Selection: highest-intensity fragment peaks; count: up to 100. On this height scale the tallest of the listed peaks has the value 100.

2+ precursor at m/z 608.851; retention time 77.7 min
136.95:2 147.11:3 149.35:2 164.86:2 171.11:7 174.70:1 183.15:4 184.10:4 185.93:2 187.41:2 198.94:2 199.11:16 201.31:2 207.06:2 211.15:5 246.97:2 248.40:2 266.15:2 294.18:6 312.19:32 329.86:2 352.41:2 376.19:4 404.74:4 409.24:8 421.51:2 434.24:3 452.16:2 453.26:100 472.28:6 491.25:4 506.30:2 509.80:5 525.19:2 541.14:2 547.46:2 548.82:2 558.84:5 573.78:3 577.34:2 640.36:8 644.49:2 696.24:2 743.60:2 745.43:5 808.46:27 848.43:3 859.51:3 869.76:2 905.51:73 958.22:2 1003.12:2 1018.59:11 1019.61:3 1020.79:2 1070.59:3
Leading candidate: TPLPPAPAPK(+100.02)K
Match probability: 95%
Modifications: succinylation on K10 | Elemental formula: C57H93N13O16 | Calculated monoisotopic mass: 1215.6863 Da | Explained intensity: 82% | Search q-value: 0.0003 | Protein: ADP,ATP carrier protein 2 (PET9, P18239) | Observed mass: 1215.687 Da | Order not fixed by the main ion series: T1-P2, P7-A8, P9-K10
Peak labels: 147.11 y1, 472.28 y3, 640.36 y5, 808.46 y7, 404.74 y7++, 905.51 y8, 453.26 y8++, 1018.59 y9, 509.80 y9++, 199.11 b2, 312.19 b3, 409.24 b4, 506.30 b5, 577.34 b6, 745.43 b8, 1070.59 b10, 294.18 b3-H2O, 171.11 a2, 183.15 int(PL-CO), 211.15 int(PL), 266.15 int(PPA), 434.24 int(PPAPA)

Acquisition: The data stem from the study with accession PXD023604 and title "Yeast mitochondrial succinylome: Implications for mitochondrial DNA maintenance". Sample source (organism): Saccharomyces cerevisiae. Experimental condition: material: mitochondria (mitoplasts); genotype: wild type; extract: anti-succinyllysine enrichment. Digestion: trypsin. The instrument in this experiment was LTQ Orbitrap Elite; ions were fragmented by HCD.